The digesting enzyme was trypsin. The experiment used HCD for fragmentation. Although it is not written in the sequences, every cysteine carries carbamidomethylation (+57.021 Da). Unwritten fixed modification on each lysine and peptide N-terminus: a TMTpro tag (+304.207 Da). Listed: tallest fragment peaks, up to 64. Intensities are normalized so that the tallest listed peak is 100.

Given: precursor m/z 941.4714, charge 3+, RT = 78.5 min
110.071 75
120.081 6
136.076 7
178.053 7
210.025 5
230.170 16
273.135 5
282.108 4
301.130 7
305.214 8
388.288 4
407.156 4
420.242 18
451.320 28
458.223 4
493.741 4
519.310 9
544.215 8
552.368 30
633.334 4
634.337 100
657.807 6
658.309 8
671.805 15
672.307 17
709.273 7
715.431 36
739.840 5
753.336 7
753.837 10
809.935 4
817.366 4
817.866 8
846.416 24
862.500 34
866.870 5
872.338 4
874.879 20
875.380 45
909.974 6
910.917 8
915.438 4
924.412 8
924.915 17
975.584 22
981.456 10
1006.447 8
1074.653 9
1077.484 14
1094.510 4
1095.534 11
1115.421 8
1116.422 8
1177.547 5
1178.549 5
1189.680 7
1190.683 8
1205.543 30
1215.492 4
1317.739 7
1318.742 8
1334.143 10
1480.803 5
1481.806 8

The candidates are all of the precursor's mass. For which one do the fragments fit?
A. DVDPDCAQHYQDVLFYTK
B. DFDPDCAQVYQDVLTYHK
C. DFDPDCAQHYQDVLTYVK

A
Count of matched b and y ions: 21 for A, 2 for B and 2 for C.

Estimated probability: 99%
Assigned peaks:
m/z 110.071: Imm-H
m/z 120.081: Imm-F
m/z 136.076: Imm-Y
m/z 273.135: HY-CO internal
m/z 301.130: HY internal
m/z 305.214: cleaved tag
m/z 407.156: YQD internal
m/z 420.242: b1
m/z 451.320: y1
m/z 519.310: b2
m/z 544.215: HYQD internal
m/z 552.368: y2
m/z 634.337: b3
m/z 671.805: b9^2
m/z 672.307: b9^2 iso1
m/z 709.273: PDCAQH internal
m/z 715.431: y3
m/z 753.336: b10^2
m/z 753.837: b10^2 iso1
m/z 817.366: b11^2
m/z 817.866: b11^2 iso1
m/z 846.416: b5
m/z 862.500: y4
m/z 874.879: b12^2
m/z 924.412: b13^2
m/z 924.915: b13^2 iso1
m/z 975.584: y5
m/z 1006.447: b6
m/z 1074.653: y6
m/z 1077.484: b7
m/z 1177.547: b17-H2O^2
m/z 1189.680: y7
m/z 1190.683: y7 iso1
m/z 1205.543: b8
m/z 1317.739: y8
m/z 1318.742: y8 iso1
m/z 1480.803: y9
m/z 1481.806: y9 iso1